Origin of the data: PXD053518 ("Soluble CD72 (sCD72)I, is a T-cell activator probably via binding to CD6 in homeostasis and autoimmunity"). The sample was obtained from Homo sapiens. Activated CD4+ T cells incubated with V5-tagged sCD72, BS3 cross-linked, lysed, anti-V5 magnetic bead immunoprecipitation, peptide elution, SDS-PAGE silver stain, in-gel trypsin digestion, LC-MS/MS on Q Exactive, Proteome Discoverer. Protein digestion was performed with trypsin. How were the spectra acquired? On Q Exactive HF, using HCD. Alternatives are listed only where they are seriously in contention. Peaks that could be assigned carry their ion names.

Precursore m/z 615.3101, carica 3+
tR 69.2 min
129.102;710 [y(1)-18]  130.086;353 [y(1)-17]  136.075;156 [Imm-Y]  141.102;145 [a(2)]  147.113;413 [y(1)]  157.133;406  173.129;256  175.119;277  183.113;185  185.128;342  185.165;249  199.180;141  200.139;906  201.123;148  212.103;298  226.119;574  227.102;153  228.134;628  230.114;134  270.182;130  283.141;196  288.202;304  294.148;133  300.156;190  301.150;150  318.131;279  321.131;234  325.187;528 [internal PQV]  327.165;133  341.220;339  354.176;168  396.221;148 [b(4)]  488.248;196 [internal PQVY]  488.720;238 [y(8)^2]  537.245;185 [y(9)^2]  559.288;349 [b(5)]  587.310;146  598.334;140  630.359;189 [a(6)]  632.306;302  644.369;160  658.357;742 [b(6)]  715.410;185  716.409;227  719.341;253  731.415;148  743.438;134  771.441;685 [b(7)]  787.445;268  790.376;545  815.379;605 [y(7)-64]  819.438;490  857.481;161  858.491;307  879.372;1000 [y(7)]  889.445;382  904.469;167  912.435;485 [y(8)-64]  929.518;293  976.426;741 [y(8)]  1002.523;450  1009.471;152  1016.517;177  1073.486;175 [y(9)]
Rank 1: APQVYVLPPPEEEM[+15.9949]TK
Conf.: fairly confident
Modified residues: oxidation on M14; Error: +0.6 ppm; Explained intensity: 40%; Precursor neutral mass: 1842.908 Da